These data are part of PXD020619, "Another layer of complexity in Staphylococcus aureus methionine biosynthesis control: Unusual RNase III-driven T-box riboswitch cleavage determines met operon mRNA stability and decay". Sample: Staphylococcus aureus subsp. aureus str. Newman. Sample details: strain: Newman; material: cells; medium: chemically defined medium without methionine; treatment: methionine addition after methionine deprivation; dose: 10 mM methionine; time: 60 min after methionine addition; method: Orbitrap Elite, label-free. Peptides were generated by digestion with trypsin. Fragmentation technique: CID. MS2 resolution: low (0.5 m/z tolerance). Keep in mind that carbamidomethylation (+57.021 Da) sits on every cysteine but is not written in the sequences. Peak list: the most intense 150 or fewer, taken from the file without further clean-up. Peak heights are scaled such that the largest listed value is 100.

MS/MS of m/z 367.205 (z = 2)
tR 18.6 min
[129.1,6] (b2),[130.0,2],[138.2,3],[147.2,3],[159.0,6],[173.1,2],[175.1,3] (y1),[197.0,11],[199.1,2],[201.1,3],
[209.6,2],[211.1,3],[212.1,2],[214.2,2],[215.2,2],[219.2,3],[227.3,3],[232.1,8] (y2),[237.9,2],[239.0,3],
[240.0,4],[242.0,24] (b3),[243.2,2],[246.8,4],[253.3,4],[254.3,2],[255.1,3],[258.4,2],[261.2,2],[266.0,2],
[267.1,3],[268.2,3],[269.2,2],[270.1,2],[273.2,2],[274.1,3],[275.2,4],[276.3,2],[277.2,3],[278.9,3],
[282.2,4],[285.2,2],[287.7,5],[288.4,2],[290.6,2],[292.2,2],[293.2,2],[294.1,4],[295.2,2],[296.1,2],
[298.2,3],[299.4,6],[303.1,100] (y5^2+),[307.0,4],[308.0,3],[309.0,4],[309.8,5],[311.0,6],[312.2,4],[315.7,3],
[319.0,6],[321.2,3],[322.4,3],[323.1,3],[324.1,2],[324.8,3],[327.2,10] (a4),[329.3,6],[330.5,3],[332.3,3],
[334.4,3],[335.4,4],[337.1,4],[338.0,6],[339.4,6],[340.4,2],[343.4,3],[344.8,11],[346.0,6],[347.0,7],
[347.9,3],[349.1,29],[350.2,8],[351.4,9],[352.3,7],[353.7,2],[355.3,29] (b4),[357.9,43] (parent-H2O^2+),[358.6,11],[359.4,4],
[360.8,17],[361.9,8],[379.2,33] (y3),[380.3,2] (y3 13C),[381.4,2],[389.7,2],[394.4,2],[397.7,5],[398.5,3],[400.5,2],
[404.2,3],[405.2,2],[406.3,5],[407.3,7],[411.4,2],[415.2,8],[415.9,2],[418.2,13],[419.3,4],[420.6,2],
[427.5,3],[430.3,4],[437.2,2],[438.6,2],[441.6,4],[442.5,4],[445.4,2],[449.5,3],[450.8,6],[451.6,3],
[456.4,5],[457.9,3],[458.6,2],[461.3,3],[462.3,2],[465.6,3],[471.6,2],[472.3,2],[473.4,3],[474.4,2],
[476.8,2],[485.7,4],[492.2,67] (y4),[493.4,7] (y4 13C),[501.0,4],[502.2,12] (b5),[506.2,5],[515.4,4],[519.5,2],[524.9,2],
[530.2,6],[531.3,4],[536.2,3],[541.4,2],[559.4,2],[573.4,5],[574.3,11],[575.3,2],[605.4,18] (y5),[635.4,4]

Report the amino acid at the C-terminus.
Arginine (R).

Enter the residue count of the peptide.
Number of residues: 7.

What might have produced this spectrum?
GALIM(+15.99)GR
Chance of being right: 99%
Other contenders: nothing close

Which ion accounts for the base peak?
The peak at m/z 303.1 belongs to y5^2+, i.e. the last 5 residues (LIMGR), charge 2+.

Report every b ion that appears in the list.
b2, b3, b4 and b5.

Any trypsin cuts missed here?
There are none.